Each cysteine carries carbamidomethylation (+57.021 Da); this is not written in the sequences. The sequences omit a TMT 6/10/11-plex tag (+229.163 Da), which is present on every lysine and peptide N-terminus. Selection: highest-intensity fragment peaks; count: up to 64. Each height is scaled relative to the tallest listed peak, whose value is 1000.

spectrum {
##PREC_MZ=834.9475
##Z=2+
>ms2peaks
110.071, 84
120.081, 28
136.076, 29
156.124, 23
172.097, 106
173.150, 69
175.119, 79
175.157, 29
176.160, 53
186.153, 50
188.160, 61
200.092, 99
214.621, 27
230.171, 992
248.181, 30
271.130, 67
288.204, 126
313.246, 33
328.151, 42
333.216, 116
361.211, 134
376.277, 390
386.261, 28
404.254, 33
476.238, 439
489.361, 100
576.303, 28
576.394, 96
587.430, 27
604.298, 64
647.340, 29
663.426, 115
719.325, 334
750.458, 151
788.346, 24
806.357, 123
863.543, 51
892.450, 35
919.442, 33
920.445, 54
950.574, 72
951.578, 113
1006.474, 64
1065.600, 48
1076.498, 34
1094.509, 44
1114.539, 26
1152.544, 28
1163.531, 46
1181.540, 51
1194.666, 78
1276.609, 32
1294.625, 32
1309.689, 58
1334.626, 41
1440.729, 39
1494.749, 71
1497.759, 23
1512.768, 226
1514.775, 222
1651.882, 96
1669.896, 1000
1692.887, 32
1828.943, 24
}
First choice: MDQDSLSSSLK [confident]
Elemental formula: C64[13C]8H123N15[15N]2O25S
Intensity explained: 49%
Cleavages seen: 10 of 10
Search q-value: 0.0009
Protein match: Squalene synthase (FDFT1, P37268)
Location: 31-41
Neutral mass: 1667.880 Da
Labelled peaks: 376.277 = y(1), 489.361 = y(2), 576.394 = y(3), 663.426 = y(4), 750.458 = y(5), 863.543 = y(6), 950.574 = y(7), 1065.600 = y(8), 361.211 = b(1), 476.238 = b(2), 604.298 = b(3), 719.325 = b(4), 806.357 = b(5), 919.442 = b(6), 1006.474 = b(7), 788.346 = b(5)-H2O, 333.216 = a(1), 576.303 = a(3), 230.171 = cleaved tag

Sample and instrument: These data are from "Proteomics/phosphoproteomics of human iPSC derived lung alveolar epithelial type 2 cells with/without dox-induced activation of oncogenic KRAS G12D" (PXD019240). The sample under study is from Homo sapiens. Digestion protease: trypsin. Note that the instrument was Q Exactive HF-X. These are deconvoluted peaks, so an ion of higher charge, the precursor included, can appear at its 1+ m/z.